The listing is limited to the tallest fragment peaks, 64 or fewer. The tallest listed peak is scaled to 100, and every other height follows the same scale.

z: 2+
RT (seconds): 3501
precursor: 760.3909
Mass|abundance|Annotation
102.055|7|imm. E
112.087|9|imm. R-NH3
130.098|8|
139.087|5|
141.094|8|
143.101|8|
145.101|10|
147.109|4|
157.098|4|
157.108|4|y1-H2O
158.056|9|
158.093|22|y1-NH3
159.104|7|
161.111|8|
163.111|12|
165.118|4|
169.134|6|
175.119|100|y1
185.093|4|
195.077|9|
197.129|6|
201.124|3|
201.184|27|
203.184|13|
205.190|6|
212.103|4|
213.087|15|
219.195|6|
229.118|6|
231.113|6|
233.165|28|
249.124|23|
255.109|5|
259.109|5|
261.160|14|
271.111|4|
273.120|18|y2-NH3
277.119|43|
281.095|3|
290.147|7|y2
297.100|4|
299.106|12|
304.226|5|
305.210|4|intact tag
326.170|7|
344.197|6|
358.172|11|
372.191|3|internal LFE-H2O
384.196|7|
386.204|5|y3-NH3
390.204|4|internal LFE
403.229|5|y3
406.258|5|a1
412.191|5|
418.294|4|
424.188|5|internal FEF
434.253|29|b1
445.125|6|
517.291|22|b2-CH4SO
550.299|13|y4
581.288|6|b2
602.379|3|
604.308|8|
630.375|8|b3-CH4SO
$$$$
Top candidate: [iTRAQ8plex]-EM[Oxidation]LFEFIDR
Conf.: confident
Could also be: none
Molecular formula: C62[13C]7H106N15[15N]O20S; Calculated mass: 1518.7695 Da; Mass error: -1.5 ppm; Bond coverage: 6 of 8; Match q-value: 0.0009; Protein: mRNA-capping enzyme (Rngtt, A6IIL7); Protein positions: 556-564

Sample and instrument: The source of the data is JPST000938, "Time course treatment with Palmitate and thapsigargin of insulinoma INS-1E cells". Species: Rattus rattus. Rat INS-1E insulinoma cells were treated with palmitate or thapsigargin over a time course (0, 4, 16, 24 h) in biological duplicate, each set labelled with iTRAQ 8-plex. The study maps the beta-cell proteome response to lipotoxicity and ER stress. Sample conditions: material: INS-1E insulinoma cells; strain: INS-1E. The enzyme used for digestion was trypsin. How were the spectra acquired? On LTQ Orbitrap Velos, using HCD.